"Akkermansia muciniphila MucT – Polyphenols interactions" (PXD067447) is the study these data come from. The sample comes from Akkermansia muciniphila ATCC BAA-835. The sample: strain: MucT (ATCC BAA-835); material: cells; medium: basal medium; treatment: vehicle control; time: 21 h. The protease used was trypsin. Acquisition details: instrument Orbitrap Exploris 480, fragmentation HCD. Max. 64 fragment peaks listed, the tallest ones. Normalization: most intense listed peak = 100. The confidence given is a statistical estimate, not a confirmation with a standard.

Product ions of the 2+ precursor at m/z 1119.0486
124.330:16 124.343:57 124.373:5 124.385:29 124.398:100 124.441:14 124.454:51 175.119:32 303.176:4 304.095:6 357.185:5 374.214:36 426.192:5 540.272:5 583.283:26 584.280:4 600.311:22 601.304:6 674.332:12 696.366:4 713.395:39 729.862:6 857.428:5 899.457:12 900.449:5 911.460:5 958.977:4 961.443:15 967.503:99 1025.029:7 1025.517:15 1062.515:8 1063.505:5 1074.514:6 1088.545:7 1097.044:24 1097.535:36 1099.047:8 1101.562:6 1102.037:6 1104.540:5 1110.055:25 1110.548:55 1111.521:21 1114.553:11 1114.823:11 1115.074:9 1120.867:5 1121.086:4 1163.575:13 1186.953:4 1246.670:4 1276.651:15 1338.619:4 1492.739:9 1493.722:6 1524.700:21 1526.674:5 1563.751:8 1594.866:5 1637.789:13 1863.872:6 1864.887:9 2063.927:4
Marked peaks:
967.503 y17^2+
1110.548 p-NH3^2+
713.395 y6
374.214 y3
175.119 y1
583.283 y5-NH3
1110.055 p-H2O^2+
600.311 y5
1524.700 b14
961.443 b9
1276.651 y11
1163.575 y10
1637.789 b15
674.332 b6
899.457 y8
1864.887 b17 isotope
1492.739 y13
1062.515 y9
1563.751 y14
1025.029 y18^2+
304.095 b3
1863.872 b17
1074.514 b10
357.185 y3-NH3
1338.619 b12
303.176 y2
696.366 y6-NH3
958.977 y17-NH3^2+
Best candidate: MGDLTRASEITYGELPEAQR
Conf.: very high, 99%
Molecular formula: C94H153N27O34S
Monoisotopic mass: 2236.0794 Da
Precursor mass error: +1.5 ppm
Share of listed intensity explained: 50%
Bond coverage: 13 of 19
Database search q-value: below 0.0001
From protein: Chaperone protein ClpB (clpB, B2UQD4)
Position in protein: 491-510
Taxon: Akkermansia muciniphila
Measured neutral mass: 2236.083 Da
Residues the ladder does not order: M1-G2, L4-R6, S8-E9, G13-E14, P16-E17